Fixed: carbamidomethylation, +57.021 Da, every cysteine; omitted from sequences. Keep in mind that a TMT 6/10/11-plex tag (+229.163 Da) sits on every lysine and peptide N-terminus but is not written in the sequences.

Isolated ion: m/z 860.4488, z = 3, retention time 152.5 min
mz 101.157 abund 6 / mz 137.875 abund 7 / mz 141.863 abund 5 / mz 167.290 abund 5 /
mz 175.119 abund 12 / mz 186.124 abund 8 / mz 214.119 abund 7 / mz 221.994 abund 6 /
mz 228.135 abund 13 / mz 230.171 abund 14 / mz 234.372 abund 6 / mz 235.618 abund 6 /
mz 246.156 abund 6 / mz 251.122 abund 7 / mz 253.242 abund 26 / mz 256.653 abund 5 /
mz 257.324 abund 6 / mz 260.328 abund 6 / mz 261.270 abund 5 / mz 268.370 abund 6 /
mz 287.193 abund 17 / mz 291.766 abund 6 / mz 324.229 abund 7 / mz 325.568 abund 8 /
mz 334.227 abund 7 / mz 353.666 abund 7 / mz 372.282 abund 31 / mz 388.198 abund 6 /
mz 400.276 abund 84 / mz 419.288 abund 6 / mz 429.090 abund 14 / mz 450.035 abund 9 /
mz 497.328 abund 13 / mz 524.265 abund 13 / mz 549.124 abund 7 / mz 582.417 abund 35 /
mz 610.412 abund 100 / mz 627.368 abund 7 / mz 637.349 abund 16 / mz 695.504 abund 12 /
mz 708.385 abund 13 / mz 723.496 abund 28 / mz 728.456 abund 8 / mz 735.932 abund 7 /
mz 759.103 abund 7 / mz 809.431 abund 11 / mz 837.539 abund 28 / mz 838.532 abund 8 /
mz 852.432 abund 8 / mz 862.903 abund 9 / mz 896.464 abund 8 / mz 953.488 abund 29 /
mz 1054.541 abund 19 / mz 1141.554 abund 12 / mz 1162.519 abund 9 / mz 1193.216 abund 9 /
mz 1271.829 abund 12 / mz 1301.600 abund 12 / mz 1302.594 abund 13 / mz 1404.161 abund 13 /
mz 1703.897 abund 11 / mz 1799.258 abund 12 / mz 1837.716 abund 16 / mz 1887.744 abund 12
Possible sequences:
#1 GIPIINVNNNCSTGSTALFMAR, almost certain, 99%
Mods: only the fixed ones | Molecular formula: C107[13C]4H184N31[15N]O34S2 | Calculated monoisotopic mass: 2578.3199 Da | Explained intensity: 63% | Bonds covered: 16 of 21 | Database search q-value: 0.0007 | Source protein: Sterol carrier protein 2 (A0A3Q2CYW3) | Location: 76-97 | Organism: Cyprinodon variegatus | Stretches of unproven order: V7-N10, C11-S12, F19-M20
Assigned peaks:
175.119  y_1
186.124  int NV-CO
214.119  int NV
228.135  int IN
230.171  intact tag
246.156  y_2
287.193  b_1
324.229  int IPI
372.282  a_2
400.276  b_2
497.328  b_3
524.265  y_4
582.417  a_4
610.412  b_4
637.349  y_5
695.504  a_5
708.385  y_6
723.496  b_5
809.431  y_7
837.539  b_6
862.903  y_16-H2O 2+
896.464  y_8
953.488  y_9
1054.541  y_10
1301.600  y_12
1302.594  y_12 13C

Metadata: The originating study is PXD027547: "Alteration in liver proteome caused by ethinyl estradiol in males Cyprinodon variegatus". The sample comes from Cyprinodon variegatus. Enzyme: trypsin. Source instrument: LTQ Orbitrap Elite.